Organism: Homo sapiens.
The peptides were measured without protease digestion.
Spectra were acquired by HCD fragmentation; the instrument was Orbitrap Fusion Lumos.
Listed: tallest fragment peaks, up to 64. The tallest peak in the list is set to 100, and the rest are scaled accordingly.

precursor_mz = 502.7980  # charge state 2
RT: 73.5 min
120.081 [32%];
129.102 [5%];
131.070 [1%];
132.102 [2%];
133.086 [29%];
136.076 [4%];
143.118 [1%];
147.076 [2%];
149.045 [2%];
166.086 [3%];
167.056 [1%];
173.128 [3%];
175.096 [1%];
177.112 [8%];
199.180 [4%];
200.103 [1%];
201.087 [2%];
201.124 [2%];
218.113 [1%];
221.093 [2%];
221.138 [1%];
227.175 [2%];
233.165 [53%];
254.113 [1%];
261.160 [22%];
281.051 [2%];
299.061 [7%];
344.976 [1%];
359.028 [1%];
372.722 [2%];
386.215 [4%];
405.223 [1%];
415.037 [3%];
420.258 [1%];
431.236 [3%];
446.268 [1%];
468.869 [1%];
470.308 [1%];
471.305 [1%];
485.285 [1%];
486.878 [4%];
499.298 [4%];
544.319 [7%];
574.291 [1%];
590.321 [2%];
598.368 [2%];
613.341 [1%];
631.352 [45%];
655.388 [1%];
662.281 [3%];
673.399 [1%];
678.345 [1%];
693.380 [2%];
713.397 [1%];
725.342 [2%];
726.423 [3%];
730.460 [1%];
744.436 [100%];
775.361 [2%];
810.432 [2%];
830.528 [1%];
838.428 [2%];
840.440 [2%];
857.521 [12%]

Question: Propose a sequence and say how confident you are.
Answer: FLLSLRGAGA
Probability correct: 99%

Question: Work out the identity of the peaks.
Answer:
* 744.436 = y8+
* 233.165 = a2+
* 631.352 = y7+
* 120.081 = imm F
* 261.160 = b2+
* 857.521 = y9+
* 544.319 = y6+
* 199.180 = internal LL-CO
* 726.423 = y8-H2O+
* 173.128 = internal LS-CO
* 431.236 = y5+
* 147.076 = y2+
* 201.124 = internal LS
* 227.175 = internal LL
* 372.722 = y8++
* 613.341 = y7-H2O+
* 200.103 = y3-H2O+
* 470.308 = internal LSLR
* 730.460 = b6+
* 218.113 = y3+
* 420.258 = y9-H2O++

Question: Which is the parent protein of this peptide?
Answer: HLA class II histocompatibility antigen, DP alpha 1 chain (HLA-DPA1, P20036), residues 22 to 31.

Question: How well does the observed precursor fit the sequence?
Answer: The error is 0.0 ppm, given a calculated m/z of 502.7980.

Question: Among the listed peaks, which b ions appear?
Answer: b2 and b6.

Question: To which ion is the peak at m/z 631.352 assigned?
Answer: The identity of the m/z 631.352 peak is y7+: the last 7 residues (SLRGAGA), charge 1+.